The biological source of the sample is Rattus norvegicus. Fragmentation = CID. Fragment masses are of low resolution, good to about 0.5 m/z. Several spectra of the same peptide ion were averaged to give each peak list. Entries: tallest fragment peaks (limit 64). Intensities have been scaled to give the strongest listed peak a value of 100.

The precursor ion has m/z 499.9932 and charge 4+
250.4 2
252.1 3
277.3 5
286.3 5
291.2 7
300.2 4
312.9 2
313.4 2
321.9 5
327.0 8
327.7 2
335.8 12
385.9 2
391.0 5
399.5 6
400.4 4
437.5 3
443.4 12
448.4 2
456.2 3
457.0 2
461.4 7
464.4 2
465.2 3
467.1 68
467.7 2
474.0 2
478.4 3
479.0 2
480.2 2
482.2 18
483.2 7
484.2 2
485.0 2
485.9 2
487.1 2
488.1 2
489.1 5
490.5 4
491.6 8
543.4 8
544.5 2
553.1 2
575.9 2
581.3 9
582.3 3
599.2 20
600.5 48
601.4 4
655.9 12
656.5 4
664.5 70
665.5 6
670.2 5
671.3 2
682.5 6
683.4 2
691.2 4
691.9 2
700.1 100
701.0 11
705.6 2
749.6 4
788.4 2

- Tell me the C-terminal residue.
  Lysine (K)

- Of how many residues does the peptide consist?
  It contains 16 residues.

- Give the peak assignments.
  600.5 y9++
664.5 y10++ +Q
443.4 y10+++
700.1 y11++ +A
467.1 y11+++
252.1 b2 +NH
599.2 b5 +FTV
670.2 b6 +A
335.8 b6++
482.2 b4-H2O
581.3 b5-H2O
582.3 b5-H2O isotope
671.3 b6 isotope

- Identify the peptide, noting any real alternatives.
  1. NHFTVAQNDRFDEIYK: confident

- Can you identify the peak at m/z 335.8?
  The ion at m/z 335.8 is b6++, corresponding to the first 6 residues (NHFTVA), charge 2+.

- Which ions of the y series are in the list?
  y9, y10 and y11.

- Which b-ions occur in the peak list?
  b2, b5 and b6.

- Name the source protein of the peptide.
  Sulfotransferase 1C2 (Sult1c2, Q9WUW8), residues 267 to 282.